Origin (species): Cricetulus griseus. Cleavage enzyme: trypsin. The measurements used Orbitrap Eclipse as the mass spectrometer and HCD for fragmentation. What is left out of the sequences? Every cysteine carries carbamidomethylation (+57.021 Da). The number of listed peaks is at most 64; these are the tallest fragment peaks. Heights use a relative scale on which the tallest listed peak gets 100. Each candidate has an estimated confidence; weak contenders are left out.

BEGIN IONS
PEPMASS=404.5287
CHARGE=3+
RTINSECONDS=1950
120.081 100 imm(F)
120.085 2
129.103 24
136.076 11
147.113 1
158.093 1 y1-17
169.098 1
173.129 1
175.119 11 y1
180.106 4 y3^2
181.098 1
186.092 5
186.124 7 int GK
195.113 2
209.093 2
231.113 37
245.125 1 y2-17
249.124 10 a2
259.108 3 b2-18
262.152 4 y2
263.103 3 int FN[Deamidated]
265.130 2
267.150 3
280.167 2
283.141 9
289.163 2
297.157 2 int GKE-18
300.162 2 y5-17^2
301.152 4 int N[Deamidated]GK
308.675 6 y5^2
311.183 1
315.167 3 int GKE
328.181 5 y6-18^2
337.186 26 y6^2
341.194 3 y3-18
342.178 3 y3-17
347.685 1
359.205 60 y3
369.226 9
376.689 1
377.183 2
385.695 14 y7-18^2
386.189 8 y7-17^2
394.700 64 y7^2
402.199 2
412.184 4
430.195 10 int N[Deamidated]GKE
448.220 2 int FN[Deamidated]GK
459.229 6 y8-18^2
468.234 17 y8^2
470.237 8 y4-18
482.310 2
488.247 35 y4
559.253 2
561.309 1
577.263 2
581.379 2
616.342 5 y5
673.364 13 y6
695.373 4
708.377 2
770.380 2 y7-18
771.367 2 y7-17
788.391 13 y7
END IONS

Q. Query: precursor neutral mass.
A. 1210.564 Da, obtained as 3 × (m/z − 1.00728).

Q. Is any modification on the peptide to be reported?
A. The answer is yes: deamidation on N4.

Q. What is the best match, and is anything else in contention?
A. EFFN[Deamidated]GKEPSR - 99%